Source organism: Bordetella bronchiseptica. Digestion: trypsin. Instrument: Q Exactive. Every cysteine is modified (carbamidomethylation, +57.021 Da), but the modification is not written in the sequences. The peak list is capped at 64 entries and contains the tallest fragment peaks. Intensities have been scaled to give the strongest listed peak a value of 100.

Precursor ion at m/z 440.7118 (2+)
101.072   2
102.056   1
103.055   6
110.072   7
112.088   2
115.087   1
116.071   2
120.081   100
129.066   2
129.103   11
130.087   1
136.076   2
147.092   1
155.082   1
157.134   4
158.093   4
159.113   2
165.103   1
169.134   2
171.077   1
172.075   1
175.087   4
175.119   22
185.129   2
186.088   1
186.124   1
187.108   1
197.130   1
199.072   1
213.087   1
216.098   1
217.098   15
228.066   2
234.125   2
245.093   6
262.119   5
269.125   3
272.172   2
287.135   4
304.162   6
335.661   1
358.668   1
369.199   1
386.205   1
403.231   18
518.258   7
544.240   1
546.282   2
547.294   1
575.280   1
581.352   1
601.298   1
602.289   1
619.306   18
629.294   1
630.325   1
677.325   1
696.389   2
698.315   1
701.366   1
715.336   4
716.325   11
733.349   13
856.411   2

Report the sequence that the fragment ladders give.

Given a precursor m/z of 440.7118 and a charge of 2+, the neutral mass equals 879.409 Da.

For the y series, read from the C-terminus and start from water plus a proton (19.018):
y1 175.119: +156.101 = R
y2 304.162: +129.043 = E
y3 403.231: +99.069 = V
y4 518.258: +115.027 = D
y5 619.306: +101.048 = T
y6 733.349: +114.043 = N
The whole peptide (MH+) lies 147.07 above the last y ion, matching F

Assigned peptide FNTDVER, theoretical mass 879.409 Da.

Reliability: confident, 99%
What each peak is: 175.12 (y1); 304.16 (y2); 403.23 (y3); 518.26 (y4); 619.31 (y5); 733.35 (y6); 262.12 (b2); 158.09 (y1-NH3); 287.14 (y2-NH3); 386.21 (y3-NH3); 601.30 (y5-H2O); 715.34 (y6-H2O); 716.33 (y6-NH3); 358.67 (y6-NH3 2+); 245.09 (b2-NH3); 234.13 (a2); 216.10 (NT internal); 102.06 (imm(E)); 112.09 (imm(R-NH3)); 120.08 (imm(F))